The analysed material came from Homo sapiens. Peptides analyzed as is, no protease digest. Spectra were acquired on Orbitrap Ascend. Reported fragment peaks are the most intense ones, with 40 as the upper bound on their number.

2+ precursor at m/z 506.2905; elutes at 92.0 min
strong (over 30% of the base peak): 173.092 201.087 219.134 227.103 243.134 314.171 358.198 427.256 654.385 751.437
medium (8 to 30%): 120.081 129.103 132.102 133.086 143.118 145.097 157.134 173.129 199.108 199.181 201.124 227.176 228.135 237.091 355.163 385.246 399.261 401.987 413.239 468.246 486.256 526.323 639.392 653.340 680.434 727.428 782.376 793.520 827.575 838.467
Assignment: AELIVQPEL
Chance of being right: 0.99
Modifications: none | Share of listed intensity explained: 67% | Bond coverage: 7 of 8 | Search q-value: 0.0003 | Source protein: Desmoplakin (DSP, P15924) | Location: 85-93 | Protein's organism: Homo sapiens | Order taken from the database: A1-E2
Annotation: y1 (132.102) | a2 (173.092) | internal PE-CO (199.108) | internal LI-CO (199.181) | b2 (201.087) | internal PE (227.103) | internal LI (227.176) | internal VQ (228.135) | y2-H2O (243.134) | b3 (314.171) | internal QPE (355.163) | y3 (358.198) | a4 (399.261) | b4 (427.256) | y4-H2O (468.246) | y4 (486.256) | b5 (526.323) | b6 (654.385) | b7 (751.437)